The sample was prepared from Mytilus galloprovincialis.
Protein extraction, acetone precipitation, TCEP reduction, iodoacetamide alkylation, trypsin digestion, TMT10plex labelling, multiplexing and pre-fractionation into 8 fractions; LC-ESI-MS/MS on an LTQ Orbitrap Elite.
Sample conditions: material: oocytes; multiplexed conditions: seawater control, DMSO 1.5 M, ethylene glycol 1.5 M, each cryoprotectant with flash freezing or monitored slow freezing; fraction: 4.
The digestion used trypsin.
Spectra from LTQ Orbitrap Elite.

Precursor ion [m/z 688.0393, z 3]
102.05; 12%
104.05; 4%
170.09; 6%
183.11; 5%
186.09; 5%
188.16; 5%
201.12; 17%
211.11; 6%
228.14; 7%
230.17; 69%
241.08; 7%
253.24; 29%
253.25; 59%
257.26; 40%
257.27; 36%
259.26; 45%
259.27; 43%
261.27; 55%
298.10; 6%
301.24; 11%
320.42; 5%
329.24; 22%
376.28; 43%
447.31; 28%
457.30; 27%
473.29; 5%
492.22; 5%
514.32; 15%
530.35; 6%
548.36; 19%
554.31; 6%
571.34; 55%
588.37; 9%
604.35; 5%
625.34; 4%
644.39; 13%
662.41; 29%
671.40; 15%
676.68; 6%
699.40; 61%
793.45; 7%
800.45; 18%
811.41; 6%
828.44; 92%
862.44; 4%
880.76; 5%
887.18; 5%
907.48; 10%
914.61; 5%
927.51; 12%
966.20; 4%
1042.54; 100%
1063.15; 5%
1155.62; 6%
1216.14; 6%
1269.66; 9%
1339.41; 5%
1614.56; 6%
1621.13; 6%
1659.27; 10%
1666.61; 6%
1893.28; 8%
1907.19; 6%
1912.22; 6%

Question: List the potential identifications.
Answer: [TMT6plex]-VQGGQEVDINMNTAK[TMT6plex]
Certainty: 99%

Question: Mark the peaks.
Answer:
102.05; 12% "Imm-E"
104.05; 4% "Imm-M"
170.09; 6% "unknown"
183.11; 5% "unknown"
186.09; 5% "int QG"
188.16; 5% "unknown"
201.12; 17% "unknown"
211.11; 6% "unknown"
228.14; 7% "int IN"
230.17; 69% "tag ion"
241.08; 7% "unknown"
253.24; 29% "unknown"
253.25; 59% "unknown"
257.26; 40% "unknown"
257.27; 36% "unknown"
259.26; 45% "unknown"
259.27; 43% "unknown"
261.27; 55% "unknown"
298.10; 6% "unknown"
301.24; 11% "a1"
320.42; 5% "unknown"
329.24; 22% "b1"
376.28; 43% "y1"
447.31; 28% "y2"
457.30; 27% "b2"
473.29; 5% "unknown"
492.22; 5% "unknown"
514.32; 15% "b3"
530.35; 6% "y3-H2O"
548.36; 19% "y3"
554.31; 6% "b4-NH3"
571.34; 55% "b4"
588.37; 9% "unknown"
604.35; 5% "unknown"
625.34; 4% "unknown"
644.39; 13% "y4-H2O"
662.41; 29% "y4"
671.40; 15% "a5"
676.68; 6% "unknown"
699.40; 61% "b5"
793.45; 7% "y5"
800.45; 18% "a6"
811.41; 6% "b6-NH3"
828.44; 92% "b6"
862.44; 4% "unknown"
880.76; 5% "unknown"
887.18; 5% "unknown"
907.48; 10% "unknown"
914.61; 5% "unknown"
927.51; 12% "b7"
966.20; 4% "unknown"
1042.54; 100% "b8"
1063.15; 5% "unknown"
1155.62; 6% "b9"
1216.14; 6% "unknown"
1269.66; 9% "b10"
1339.41; 5% "unknown"
1614.56; 6% "unknown"
1621.13; 6% "unknown"
1659.27; 10% "unknown"
1666.61; 6% "unknown"
1893.28; 8% "unknown"
1907.19; 6% "unknown"
1912.22; 6% "unknown"

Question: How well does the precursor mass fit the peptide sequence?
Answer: The error is +1.5 ppm relative to the theoretical m/z of 688.0383.

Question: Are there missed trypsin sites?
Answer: Zero missed sites.